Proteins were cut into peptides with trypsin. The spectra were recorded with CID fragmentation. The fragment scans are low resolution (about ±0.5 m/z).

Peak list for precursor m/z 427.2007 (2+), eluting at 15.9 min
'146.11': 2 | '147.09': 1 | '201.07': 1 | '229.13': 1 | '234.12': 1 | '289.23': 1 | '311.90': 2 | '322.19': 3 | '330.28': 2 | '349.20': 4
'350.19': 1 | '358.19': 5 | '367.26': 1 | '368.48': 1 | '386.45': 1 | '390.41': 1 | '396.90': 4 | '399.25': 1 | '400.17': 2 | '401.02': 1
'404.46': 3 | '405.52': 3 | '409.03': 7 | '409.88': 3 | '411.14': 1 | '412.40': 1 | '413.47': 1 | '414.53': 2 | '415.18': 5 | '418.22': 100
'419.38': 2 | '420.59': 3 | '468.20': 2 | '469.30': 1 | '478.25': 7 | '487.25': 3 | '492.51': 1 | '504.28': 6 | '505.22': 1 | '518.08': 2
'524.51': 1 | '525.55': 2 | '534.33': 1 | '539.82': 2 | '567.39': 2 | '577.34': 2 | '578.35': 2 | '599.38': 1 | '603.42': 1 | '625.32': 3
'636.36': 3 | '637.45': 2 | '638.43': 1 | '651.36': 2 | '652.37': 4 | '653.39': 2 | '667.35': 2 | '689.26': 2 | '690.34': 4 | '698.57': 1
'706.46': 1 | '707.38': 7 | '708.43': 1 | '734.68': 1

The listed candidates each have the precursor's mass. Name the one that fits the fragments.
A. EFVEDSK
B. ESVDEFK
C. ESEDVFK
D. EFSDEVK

Option A.

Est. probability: 95%
Ions assigned:
| m/z | ion |
|---|---|
| 349.20 | y3 |
| 350.19 | y3 M+1 |
| 358.19 | b3-H2O |
| 418.22 | prec-H2O²⁺ |
| 478.25 | y4 |
| 487.25 | b4-H2O |
| 577.34 | y5 |
| 689.26 | b6-H2O |